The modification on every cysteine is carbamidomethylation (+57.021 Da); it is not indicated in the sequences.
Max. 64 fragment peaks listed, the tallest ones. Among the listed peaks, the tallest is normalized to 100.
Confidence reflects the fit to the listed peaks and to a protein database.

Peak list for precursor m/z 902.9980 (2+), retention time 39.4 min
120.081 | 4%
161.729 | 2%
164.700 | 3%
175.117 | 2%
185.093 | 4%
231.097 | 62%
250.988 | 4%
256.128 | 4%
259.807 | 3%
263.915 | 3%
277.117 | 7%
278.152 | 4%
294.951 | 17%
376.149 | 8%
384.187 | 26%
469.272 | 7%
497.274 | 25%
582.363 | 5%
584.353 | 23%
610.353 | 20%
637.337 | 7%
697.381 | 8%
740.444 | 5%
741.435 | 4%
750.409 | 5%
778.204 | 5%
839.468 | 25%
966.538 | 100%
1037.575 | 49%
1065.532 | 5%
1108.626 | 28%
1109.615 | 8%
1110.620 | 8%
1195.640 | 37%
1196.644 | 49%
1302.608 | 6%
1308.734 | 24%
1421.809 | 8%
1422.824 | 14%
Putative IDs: {"PSAQLLSAAPEGVPLAQR": 0.99}
PTMs: none
Elemental formula: C79H133N23O25
Calculated monoisotopic mass: 1803.9843 Da
Error: -1.6 ppm
Bonds covered: 11 of 17
Taxon: Homo sapiens
Stretches of unproven order: P1-S2, P10-E11, G12-V13, P14-Q17
Marked peaks:
y1	175.117
y5	584.353
y7	740.444
y9	966.538
y10	1037.575
y11	1108.626
y12	1195.640
y13	1308.734
y14	1421.809
b2	185.093
b3	256.128
b4	384.187
b5	497.274
b6	610.353
b7	697.381
b9	839.468
b8-H2O	750.409
a6	582.363
y12 isotope	1196.644

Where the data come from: Sampled organism(s): Homo sapiens. Fragmented by HCD.